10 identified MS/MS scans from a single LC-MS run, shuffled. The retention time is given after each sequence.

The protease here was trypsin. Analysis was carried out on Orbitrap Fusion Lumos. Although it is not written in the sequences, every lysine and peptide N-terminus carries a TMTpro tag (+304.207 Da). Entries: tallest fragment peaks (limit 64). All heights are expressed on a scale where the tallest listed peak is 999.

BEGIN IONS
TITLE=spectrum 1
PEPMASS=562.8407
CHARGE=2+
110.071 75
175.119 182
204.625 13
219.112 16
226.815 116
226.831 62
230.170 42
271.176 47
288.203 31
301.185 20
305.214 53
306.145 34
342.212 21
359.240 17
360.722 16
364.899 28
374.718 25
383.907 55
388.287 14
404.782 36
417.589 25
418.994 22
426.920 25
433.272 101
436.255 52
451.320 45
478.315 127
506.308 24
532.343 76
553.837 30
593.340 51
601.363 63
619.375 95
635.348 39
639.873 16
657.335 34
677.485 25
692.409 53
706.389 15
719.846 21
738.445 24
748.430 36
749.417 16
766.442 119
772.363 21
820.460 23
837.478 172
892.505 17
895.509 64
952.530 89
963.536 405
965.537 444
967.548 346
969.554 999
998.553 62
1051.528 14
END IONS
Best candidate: QVSFALR (prob. 0.99)
Matched peaks:
mz,ion
175.119,y1
837.478,b5
766.442,b4
433.272,b1
619.375,b3
532.343,b2
601.363,b3-H2O
305.214,cleaved tag
692.409,y6
593.340,y5
271.176,y2-NH3
748.430,b4-H2O
306.145,internal SFA
288.203,y2
553.837,precursor-H2O²⁺
506.308,y4
738.445,a4
820.460,b5-NH3
342.212,y3-NH3
359.240,y3
749.417,b4-NH3
Recorded at 60.2 min

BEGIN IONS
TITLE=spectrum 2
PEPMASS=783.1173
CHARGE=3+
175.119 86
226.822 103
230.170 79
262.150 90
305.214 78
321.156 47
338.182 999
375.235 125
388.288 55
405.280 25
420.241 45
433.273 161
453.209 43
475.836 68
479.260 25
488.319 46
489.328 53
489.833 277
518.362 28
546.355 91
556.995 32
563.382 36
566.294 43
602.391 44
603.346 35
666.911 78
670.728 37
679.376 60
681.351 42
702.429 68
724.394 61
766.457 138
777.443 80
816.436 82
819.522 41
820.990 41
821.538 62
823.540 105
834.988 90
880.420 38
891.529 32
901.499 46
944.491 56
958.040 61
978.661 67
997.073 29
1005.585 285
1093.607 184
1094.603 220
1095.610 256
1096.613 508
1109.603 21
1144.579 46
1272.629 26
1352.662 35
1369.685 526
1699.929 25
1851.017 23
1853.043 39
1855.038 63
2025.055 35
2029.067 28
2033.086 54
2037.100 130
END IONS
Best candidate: QLKPQEAQHLLDYR (prob. 0.99)
Matched peaks:
mz,ion
338.182,y2
1369.685,y11
1005.585,b12²⁺
489.833,b3²⁺
433.273,b1
766.457,b8²⁺
546.355,b2
834.988,b9²⁺
175.119,y1
816.436,y6
777.443,precursor-NH3³⁺
305.214,cleaved tag
666.911,b6²⁺
702.429,b7²⁺
978.661,b3
958.040,y13²⁺
679.376,y5
944.491,y7
321.156,y2-NH3
1144.579,y9
901.499,y12²⁺
602.391,b5²⁺
453.209,y3
566.294,y4
1352.662,y11-NH3
891.529,b10²⁺
997.073,b12-NH3²⁺
518.362,a2
1272.629,y10
479.260,internal HLLD
405.280,a1
Recorded at 60.9 min

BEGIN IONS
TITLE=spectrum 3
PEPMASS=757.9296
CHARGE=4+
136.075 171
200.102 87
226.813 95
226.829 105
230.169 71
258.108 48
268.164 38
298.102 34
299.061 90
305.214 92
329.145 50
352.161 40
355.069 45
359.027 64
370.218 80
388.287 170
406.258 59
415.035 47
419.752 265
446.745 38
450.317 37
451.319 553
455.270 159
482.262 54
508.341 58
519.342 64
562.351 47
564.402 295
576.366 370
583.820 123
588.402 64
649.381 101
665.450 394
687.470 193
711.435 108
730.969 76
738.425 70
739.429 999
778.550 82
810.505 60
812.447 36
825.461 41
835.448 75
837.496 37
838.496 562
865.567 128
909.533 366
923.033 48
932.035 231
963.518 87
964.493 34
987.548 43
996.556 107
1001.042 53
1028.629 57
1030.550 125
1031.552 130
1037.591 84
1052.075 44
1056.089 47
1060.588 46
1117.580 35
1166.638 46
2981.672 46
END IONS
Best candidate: TLGYVAQEGESEKYSLTLK (prob. 0.99)
Matched peaks:
mz,ion
739.429,b4
838.496,b5
451.319,y1
665.450,y3
576.366,b3
909.533,b6
564.402,y2
932.035,y11²⁺
136.075,imm. Y
865.567,y5
711.435,a4
996.556,y12²⁺
649.381,internal SEK
305.214,cleaved tag
200.102,internal AQ
1037.591,b7
730.969,y7²⁺
519.342,b2
810.505,a5
406.258,b1
1028.629,y6
1001.042,b13²⁺
329.145,internal AQE
258.108,internal QE
923.033,y11-H2O²⁺
562.351,internal EK
1166.638,b8
1060.588,y13²⁺
1052.075,y13-NH3²⁺
987.548,y12-H2O²⁺
812.447,internal SEKY
1117.580,b15-NH3²⁺
Recorded at 76.6 min

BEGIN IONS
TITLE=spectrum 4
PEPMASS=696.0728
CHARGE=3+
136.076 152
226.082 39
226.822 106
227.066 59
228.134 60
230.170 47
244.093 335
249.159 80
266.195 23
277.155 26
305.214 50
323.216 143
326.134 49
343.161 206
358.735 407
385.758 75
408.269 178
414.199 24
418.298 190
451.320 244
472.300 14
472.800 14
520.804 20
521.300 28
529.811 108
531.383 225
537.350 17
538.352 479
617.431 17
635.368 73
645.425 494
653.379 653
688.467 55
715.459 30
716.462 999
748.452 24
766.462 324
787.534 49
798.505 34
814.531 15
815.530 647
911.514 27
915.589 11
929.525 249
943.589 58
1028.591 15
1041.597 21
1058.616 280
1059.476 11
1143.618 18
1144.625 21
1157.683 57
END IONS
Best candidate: LINAVQDVYLDSK (prob. 0.99)
Matched peaks:
mz,ion
716.462,b4
653.379,y3
815.530,b5
645.425,b3
538.352,y2
244.093,internal QD
766.462,y4
1058.616,b7
929.525,y5
451.320,y1
531.383,b2
343.161,internal VQD
418.298,b1
136.076,imm. Y
249.159,internal YL-CO
635.368,y3-H2O
228.134,internal IN
943.589,b6
1157.683,b8
688.467,a4
305.214,cleaved tag
787.534,a5
798.505,b5-NH3
911.514,y5-H2O
277.155,internal YL
748.452,y4-H2O
414.199,internal AVQD
1041.597,b7-NH3
1144.625,y7 iso1
1143.618,y7
617.431,a3
1028.591,y6
915.589,a6
Recorded at 86.0 min

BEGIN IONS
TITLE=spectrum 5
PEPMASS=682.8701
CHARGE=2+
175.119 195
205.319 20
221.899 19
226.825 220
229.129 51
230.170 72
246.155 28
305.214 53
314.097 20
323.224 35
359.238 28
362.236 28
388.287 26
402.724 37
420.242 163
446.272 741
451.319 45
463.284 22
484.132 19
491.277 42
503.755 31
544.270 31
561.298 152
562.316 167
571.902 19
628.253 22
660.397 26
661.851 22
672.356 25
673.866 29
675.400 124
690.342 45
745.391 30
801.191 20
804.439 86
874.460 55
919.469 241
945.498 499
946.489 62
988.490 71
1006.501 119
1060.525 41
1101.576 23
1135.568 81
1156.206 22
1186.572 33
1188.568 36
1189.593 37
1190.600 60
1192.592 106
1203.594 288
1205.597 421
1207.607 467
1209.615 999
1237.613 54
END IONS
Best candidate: DAALEDSIAR (prob. 0.99)
Matched peaks:
mz,ion
446.272,y4
945.498,y9
919.469,b6
175.119,y1
562.316,b3
420.242,b1
561.298,y5
675.400,b4
1006.501,b7
804.439,b5
988.490,b7-H2O
874.460,y8
305.214,cleaved tag
229.129,y2-NH3
690.342,y6
491.277,b2
544.270,y5-NH3
673.866,precursor-H2O²⁺
246.155,y2
359.238,y3
1101.576,b8-H2O
463.284,a2
Recorded at 51.8 min

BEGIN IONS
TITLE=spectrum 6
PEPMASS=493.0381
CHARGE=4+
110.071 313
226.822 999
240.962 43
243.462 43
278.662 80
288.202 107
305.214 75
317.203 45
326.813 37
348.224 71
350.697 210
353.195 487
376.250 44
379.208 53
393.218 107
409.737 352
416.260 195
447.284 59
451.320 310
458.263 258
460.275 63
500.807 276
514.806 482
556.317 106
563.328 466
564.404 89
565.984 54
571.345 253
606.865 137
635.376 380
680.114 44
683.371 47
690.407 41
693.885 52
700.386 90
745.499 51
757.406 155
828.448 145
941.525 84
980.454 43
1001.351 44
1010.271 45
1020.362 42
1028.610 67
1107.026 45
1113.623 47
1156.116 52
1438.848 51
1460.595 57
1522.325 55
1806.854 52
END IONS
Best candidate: REDIPLLAGHFLQR (prob. 0.99)
Matched peaks:
mz,ion
353.195,b3²⁺
514.806,b6²⁺
563.328,y4
635.376,b9²⁺
409.737,b4²⁺
110.071,imm. H
458.263,b5²⁺
571.345,b7²⁺
350.697,y5²⁺
416.260,y3
757.406,y6
828.448,y7
606.865,b8²⁺
556.317,b12³⁺
700.386,y5
941.525,y8
305.214,cleaved tag
1028.610,b6
379.208,y6²⁺
Recorded at 73.4 min

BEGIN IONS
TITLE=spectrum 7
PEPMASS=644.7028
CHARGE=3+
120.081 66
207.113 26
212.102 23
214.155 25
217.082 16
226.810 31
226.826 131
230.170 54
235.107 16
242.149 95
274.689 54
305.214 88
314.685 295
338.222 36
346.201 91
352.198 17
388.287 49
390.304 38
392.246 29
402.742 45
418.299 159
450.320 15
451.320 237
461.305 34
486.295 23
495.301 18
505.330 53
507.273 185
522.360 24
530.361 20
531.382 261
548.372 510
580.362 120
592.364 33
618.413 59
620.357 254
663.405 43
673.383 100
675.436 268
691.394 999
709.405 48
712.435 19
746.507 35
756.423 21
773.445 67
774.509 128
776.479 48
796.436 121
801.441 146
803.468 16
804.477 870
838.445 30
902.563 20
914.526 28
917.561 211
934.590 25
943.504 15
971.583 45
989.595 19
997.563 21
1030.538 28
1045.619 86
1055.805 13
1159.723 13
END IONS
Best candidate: ISIGVQSFSEEK (prob. 0.99)
Matched peaks:
mz,ion
691.394,y3-H2O
675.436,b4
451.320,y1
418.299,b1
774.509,b5
796.436,y4
580.362,y2
346.201,y3-H2O²⁺
305.214,cleaved tag
120.081,imm. F
618.413,b3
505.330,b2
709.405,y3
971.583,b7-H2O
390.304,a1
746.507,a5
1030.538,y6
902.563,b6
989.595,b7
943.504,y5
Recorded at 73.9 min

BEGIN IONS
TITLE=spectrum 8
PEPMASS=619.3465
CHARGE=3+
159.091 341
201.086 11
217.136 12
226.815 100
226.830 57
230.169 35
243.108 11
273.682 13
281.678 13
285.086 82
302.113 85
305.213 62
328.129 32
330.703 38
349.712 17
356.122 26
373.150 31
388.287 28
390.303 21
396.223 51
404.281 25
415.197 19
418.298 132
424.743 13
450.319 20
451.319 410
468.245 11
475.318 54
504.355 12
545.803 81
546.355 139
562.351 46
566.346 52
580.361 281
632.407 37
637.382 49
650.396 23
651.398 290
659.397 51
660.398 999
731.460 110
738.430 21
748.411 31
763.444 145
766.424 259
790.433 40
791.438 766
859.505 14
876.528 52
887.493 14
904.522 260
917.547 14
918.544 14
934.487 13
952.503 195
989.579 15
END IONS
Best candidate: IGANMIWDAEK (prob. 0.99)
Matched peaks:
mz,ion
660.398,b4
791.438,b5
451.319,y1
159.091,imm. W
651.398,y3
580.361,y2
904.522,b6
766.424,y4
952.503,y5
763.444,a5
546.355,b3
418.298,b1
302.113,internal WD
305.213,cleaved tag
475.318,b2
876.528,a6
562.351,y2-H2O
632.407,a4
748.411,y4-H2O
373.150,internal WDA
390.303,a1
415.197,internal IWD
887.493,b6-NH3
934.487,y5-H2O
281.678,y2-H2O²⁺
201.086,internal AE
468.245,y5-NH3²⁺
243.108,internal GAN
Recorded at 79.9 min

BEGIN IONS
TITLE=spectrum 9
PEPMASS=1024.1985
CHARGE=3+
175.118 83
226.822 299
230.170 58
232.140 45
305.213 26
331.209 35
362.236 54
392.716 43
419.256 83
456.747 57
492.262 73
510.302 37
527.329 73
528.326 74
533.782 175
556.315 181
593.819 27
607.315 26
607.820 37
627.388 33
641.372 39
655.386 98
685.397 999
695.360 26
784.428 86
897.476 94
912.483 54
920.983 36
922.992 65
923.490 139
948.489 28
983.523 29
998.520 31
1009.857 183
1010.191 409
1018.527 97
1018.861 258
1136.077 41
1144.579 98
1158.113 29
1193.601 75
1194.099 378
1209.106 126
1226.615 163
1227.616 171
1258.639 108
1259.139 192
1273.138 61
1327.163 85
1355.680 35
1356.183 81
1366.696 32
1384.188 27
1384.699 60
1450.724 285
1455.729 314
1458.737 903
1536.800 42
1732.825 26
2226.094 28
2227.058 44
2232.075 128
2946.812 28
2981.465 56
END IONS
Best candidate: GGHVEQATFWTGLRPMTPDGTPVVGR (prob. 0.99)
Matched peaks:
mz,ion
685.397,y7
1018.861,precursor-NH3³⁺ iso1
556.315,b3
533.782,b8-H2O²⁺
1227.616,y12 iso1
1226.615,y12
923.490,b14²⁺ iso1
655.386,b4
1018.527,precursor-NH3³⁺
897.476,y9
784.428,b5
175.118,y1
419.256,b2
1193.601,b19²⁺
528.326,a3
527.329,y5
492.262,b7²⁺
922.992,b14²⁺
456.747,b6²⁺
362.236,b1
912.483,b6
232.140,y2
392.716,b5²⁺
1136.077,b18²⁺
510.302,y5-NH3
607.820,b9-H2O²⁺ iso1
331.209,y3
627.388,a4
998.520,y10
983.523,b7
607.315,b9-H2O²⁺
305.213,cleaved tag
Recorded at 73.4 min

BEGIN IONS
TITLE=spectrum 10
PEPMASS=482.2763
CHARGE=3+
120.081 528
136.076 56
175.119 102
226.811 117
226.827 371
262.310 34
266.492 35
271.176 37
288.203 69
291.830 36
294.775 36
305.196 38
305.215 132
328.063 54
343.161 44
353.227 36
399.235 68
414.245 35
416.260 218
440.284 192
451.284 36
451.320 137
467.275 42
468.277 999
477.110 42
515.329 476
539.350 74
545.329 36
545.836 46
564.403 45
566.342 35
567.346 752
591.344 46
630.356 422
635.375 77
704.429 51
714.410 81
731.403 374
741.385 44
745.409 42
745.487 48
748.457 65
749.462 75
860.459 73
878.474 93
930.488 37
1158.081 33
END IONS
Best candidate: YVFTDVQLR (prob. 0.99)
Matched peaks:
mz,ion
468.277,b1
567.346,b2
120.081,imm. F
515.329,y4
630.356,y5
731.403,y6
416.260,y3
440.284,a1
305.215,cleaved tag
175.119,y1
878.474,y7
714.410,b3
539.350,a2
860.459,y7-H2O
288.203,y2
399.235,y3-NH3
136.076,imm. Y
343.161,internal DVQ
271.176,y2-NH3
930.488,b5
Recorded at 73.1 min